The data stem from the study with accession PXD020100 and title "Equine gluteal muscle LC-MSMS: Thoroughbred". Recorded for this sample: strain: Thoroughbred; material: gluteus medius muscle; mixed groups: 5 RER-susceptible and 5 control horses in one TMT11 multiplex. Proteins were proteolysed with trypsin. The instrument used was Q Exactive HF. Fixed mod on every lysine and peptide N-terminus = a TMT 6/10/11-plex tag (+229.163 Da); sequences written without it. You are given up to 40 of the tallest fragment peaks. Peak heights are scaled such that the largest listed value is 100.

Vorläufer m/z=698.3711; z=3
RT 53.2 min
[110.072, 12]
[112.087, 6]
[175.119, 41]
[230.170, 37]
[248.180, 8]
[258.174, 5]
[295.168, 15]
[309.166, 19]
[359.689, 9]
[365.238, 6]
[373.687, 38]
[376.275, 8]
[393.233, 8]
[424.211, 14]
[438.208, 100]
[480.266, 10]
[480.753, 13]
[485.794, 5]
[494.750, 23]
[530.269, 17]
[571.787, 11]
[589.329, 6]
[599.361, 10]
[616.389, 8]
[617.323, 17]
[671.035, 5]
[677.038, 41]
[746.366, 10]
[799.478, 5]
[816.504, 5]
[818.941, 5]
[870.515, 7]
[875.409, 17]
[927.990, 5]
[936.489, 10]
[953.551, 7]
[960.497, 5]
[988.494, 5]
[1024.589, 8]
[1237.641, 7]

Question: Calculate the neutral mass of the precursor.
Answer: 2092.091 Da, the result of (m/z minus 1.00728) times 3.

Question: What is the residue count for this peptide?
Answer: Length: 16 residues.

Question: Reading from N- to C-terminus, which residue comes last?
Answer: Arginine (R).

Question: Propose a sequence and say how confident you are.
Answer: YSHEEIAM[Oxidation]ATVTALRR, probability 0.99

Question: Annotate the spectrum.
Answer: 110.072 is Imm-H; 112.087 is Imm-R-NH3; 175.119 is y1; 230.170 is intact tag; 258.174 is y4++; 309.166 is b3++; 365.238 is a1; 373.687 is b4++; 393.233 is b1; 438.208 is b5++; 480.266 is b2; 494.750 is b6++; 530.269 is b7++; 589.329 is a3; 599.361 is y5-NH3; 616.389 is y5; 617.323 is b3; 677.038 is precursor-CH4SO+++; 746.366 is b4; 799.478 is y7-NH3; 816.504 is y7; 870.515 is y8-NH3; 875.409 is b5; 960.497 is a6; 988.494 is b6